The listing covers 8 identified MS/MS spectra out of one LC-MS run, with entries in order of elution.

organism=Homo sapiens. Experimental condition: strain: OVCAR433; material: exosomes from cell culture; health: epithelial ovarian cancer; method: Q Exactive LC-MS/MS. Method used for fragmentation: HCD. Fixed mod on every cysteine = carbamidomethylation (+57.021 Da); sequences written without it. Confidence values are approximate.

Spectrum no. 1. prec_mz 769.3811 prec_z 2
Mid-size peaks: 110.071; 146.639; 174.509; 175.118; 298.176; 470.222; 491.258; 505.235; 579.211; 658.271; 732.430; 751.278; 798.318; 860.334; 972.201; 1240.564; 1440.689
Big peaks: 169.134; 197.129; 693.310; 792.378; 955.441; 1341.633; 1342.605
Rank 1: PVTGDLYVSDTNTR
Confidence in the match: very high
From protein: Teneurin-3 (TENM3, Q9P273)
Precursor neutral mass: 1536.748 Da
Residues whose order the peaks leave open: G4-D5, S9-D10, T11-T13
Peak assignments: y1 175.118 | y4 491.258 | y6 693.310 | y7 792.378 | y8 955.441 | y11 1240.564 | y12 1341.633 | y13 1440.689 | b2 197.129 | b3 298.176 | b5 470.222 | a2 169.134

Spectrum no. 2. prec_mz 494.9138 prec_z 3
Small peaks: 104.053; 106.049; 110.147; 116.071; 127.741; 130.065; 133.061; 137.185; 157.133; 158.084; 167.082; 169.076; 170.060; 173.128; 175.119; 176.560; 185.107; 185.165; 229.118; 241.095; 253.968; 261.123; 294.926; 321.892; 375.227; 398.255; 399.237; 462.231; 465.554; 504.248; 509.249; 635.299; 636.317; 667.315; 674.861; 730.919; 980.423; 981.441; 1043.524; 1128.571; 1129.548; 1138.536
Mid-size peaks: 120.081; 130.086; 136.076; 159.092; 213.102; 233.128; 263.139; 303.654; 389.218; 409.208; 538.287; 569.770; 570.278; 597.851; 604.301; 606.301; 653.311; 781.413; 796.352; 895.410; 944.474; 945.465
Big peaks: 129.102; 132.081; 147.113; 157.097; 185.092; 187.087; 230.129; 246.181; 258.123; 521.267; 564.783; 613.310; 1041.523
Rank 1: AWPSPYKDYEVK
Confidence in the match: very high
From protein: Retinoic acid-induced protein 3 (GPRC5A, Q8NFJ5)
Precursor neutral mass: 1481.720 Da
Residues whose order the peaks leave open: A1-W2
Peak assignments: y1 147.113 | y2 246.181 | y3 375.227 | y4 538.287 | y5 653.311 | y6 781.413 | y7 944.474 | y8 1041.523 | y8^2 521.267 | y9 1128.571 | y9^2 564.783 | y10^2 613.310 | y10^3 409.208 | b2 258.123 | y1-H2O 129.102 | y1-NH3 130.086 | y5-H2O 635.299 | y10-H2O^2 604.301 | a2 230.129 | int. PS-CO 157.097 | int. PS-H2O 167.082 | int. PS 185.092 | int. EV 229.118 | int. PY-CO 233.128 | int. PY 261.123 | int. PYK 389.218 | int. PYKD 504.248 | int. PYKDYE 796.352 | Imm-Y 136.076 | Imm-W 159.092

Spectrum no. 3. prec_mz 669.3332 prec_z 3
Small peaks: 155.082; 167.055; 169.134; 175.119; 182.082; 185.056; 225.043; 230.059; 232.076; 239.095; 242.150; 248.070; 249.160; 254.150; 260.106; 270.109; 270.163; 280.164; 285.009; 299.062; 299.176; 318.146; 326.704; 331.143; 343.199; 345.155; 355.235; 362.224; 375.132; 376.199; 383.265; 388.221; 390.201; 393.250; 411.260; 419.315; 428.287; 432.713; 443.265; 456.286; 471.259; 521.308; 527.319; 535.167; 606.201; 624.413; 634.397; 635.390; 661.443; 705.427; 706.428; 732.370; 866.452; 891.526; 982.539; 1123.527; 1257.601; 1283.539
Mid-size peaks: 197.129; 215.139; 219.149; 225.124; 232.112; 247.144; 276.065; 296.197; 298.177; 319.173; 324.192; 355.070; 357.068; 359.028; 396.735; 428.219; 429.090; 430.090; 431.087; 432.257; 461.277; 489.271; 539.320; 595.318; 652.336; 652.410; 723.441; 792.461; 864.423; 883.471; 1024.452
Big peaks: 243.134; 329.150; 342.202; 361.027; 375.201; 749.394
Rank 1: PVTLQLACVCDPGYIGSR
Confidence in the match: very high
From protein: Laminin subunit beta-1 (LAMB1, P07942)
Precursor neutral mass: 2004.978 Da
Residues whose order the peaks leave open: P1-V2, L6-A7, G16-S17
Peak assignments: y1 175.119 | y3 319.173 | y4 432.257 | y5 595.318 | y6 652.336 | y7 749.394 | y7^2 375.201 | y8 864.423 | y8^2 432.713 | y9 1024.452 | y10 1123.527 | b2 197.129 | b3 298.177 | b4 411.260 | b5 539.320 | b7 723.441 | b8 883.471 | b9 982.539 | b11 1257.601 | y7-NH3 732.370 | b3-H2O 280.164 | b4-H2O 393.250 | b5-H2O 521.308 | b6-H2O 634.397 | b7-H2O 705.427 | b8-NH3 866.452 | a2 169.134 | a4 383.265 | int. DPG 270.109 | int. PGY 318.146 | int. ACV 331.143 | int. TLQ 343.199 | int. LQL 355.235 | int. VCD 375.132 | int. CVCD 535.167

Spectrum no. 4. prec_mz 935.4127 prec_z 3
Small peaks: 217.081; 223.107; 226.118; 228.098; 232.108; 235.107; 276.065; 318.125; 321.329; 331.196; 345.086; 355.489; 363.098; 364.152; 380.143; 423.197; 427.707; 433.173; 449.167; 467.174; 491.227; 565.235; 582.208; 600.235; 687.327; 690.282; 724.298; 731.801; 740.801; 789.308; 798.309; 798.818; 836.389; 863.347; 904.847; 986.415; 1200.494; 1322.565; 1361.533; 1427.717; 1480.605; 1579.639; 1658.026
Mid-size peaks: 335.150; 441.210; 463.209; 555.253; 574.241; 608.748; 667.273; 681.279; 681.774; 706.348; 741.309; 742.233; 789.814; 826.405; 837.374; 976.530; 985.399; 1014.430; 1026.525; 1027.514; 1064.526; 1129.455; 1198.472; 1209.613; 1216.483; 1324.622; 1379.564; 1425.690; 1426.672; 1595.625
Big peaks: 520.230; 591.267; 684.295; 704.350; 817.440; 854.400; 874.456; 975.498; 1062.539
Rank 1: PAGSQNEGICDSYTDFSTGLIAGQCR
Confidence in the match: very high
From protein: Laminin subunit beta-1 (LAMB1, P07942)
Precursor neutral mass: 2803.216 Da
Residues whose order the peaks leave open: P1-G3, S4-Q5, C25-R26
Peak assignments: y2 335.150 | y3 463.209 | y3^2 232.108 | y4 520.230 | y5 591.267 | y6 704.350 | y7 817.440 | y8 874.456 | y9 975.498 | y10 1062.539 | y11 1209.613 | y12 1324.622 | y13 1425.690 | b3 226.118 | b5 441.210 | b6 555.253 | b7 684.295 | b8 741.309 | b9 854.400 | b10 1014.430 | b11 1129.455 | b12 1216.483 | b13 1379.564 | b14 1480.605 | b15 1595.625 | y2-NH3 318.125 | y5-NH3 574.241 | y6-NH3 687.327 | b5-H2O 423.197 | b7-NH3 667.273 | b8-NH3 724.298 | b9-H2O 836.389 | b9-NH3 837.374 | b12-H2O 1198.472 | b13-H2O 1361.533 | a9 826.405 | int. TD 217.081 | int. FS 235.107 | int. CD 276.065 | int. CDS-H2O 345.086 | int. CDS 363.098 | int. TDF 364.152 | int. YTD 380.143 | int. DSYT 467.174

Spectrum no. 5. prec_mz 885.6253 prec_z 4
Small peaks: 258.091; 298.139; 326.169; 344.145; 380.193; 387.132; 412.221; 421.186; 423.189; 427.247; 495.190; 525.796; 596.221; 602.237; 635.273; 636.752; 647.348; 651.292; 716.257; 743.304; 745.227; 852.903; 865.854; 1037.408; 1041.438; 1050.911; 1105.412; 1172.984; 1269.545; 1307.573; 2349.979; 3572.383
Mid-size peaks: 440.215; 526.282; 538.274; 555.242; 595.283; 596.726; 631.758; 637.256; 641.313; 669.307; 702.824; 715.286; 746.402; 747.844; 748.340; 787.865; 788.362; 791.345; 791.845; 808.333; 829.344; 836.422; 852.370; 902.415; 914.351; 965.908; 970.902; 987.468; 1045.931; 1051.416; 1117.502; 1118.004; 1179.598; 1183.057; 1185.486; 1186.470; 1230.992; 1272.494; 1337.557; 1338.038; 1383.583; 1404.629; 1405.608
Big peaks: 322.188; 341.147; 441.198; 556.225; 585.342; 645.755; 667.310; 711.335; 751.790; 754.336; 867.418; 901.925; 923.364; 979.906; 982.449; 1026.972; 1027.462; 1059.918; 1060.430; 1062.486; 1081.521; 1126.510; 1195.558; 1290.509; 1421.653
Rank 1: ACKDDFDHDSVPDIDDICPENVDISETDFR
Confidence in the match: very high
From protein: Thrombospondin-1 (THBS1, P07996)
Precursor neutral mass: 3538.472 Da
Residues whose order the peaks leave open: A1-H8, D9-S10, P12-D13, P19-E20, E26-D28, F29-R30
Peak assignments: y2 322.188 | y5 667.310 | y6 754.336 | y7 867.418 | y8 982.449 | y9 1081.521 | y10 1195.558 | y12 1421.653 | y12^2 711.335 | y13^2 791.345 | b8^2 495.190 | b10^2 596.221 | b11 1290.509 | b11^2 645.755 | b13^2 751.790 | b14^2 808.333 | b15^2 865.854 | b16^2 923.364 | b17^2 979.906 | b18^2 1059.918 | b20^2 1172.984 | y11-NH3 1307.573 | y12-NH3 1404.629 | y12-NH3^2 702.824 | b11-H2O 1272.494 | b11-H2O^2 636.752 | b16-H2O^2 914.351 | b17-H2O^2 970.902 | b18-H2O^2 1050.911 | b18-NH3^2 1051.416 | int. CP 258.091 | int. PDI 326.169 | int. PEN 341.147 | int. DID 344.145 | int. CPE 387.132 | int. PENV 440.215 | int. PDID 441.198 | int. PENVD 555.242 | int. PDIDD 556.225 | int. PDIDDI 669.307 | b10^2 M+1 596.726 | y13^2 M+1 791.845

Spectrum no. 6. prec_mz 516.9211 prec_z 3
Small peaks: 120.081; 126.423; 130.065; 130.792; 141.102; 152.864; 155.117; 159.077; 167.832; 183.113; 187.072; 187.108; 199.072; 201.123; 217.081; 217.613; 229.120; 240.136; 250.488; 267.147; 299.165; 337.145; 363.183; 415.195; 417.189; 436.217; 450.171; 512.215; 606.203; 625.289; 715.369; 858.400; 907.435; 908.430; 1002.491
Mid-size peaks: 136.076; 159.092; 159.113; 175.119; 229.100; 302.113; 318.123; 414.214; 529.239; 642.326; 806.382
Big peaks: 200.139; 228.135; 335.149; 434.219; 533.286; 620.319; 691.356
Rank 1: NLWDLTDASVVCR
Confidence in the match: very high
From protein: Galectin-3-binding protein (LGALS3BP, Q08380)
Precursor neutral mass: 1547.741 Da
Residues whose order the peaks leave open: N1-L2
Peak assignments: y1 175.119 | y2 335.149 | y3 434.219 | y3^2 217.613 | y4 533.286 | y4^2 267.147 | y5 620.319 | y6 691.356 | y7 806.382 | y8 907.435 | b2 228.135 | b3 414.214 | b4 529.239 | b5 642.326 | b7 858.400 | y2-NH3 318.123 | y3-NH3 417.189 | b4-NH3 512.215 | a2 200.139 | int. AS 159.077 | int. SV-CO 159.113 | int. DA 187.072 | int. SV 187.108 | int. TD-H2O 199.072 | int. DL-CO 201.123 | int. TD 217.081 | int. DL 229.120 | int. WD 302.113 | int. LWD 415.195 | Imm-W 159.092

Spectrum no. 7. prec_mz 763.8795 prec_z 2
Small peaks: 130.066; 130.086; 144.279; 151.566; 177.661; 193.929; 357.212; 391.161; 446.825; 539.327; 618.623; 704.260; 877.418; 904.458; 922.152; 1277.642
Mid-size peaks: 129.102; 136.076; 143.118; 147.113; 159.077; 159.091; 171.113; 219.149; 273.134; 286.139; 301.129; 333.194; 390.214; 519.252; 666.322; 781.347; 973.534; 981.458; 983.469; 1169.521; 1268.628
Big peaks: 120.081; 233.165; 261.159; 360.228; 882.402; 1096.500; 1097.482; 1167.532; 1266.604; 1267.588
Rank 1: LFVADVTDFEGWK
Confidence in the match: very high
From protein: Galectin-3-binding protein (LGALS3BP, Q08380)
Precursor neutral mass: 1525.744 Da
Residues whose order the peaks leave open: L1-F2
Peak assignments: y1 147.113 | y2 333.194 | y3 390.214 | y4 519.252 | y5 666.322 | y6 781.347 | y7 882.402 | y8 981.458 | y9 1096.500 | y10 1167.532 | y11 1266.604 | b2 261.159 | b3 360.228 | y1-H2O 129.102 | y1-NH3 130.086 | a2 233.165 | int. VA-CO 143.118 | int. VA 171.113 | int. VAD 286.139 | Imm-F 120.081 | Imm-W 159.091

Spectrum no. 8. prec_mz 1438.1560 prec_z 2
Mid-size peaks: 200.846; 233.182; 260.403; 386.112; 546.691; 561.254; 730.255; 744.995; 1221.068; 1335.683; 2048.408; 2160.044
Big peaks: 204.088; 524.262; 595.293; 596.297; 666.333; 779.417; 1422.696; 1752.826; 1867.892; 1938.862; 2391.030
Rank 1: SLGEVACGYADGCLSQEEAVLAAYWR
Confidence in the match: high
From protein: Fatty acid synthase (FASN, P49327)
Precursor neutral mass: 2874.297 Da
Residues whose order the peaks leave open: S1-A10, G12-L14, Q16-V20, Y24-R26
Peak assignments: y3 524.262 | y4 595.293 | y5 666.333 | y6 779.417 | y11 1335.683 | y12 1422.696 | y15 1752.826 | y16 1867.892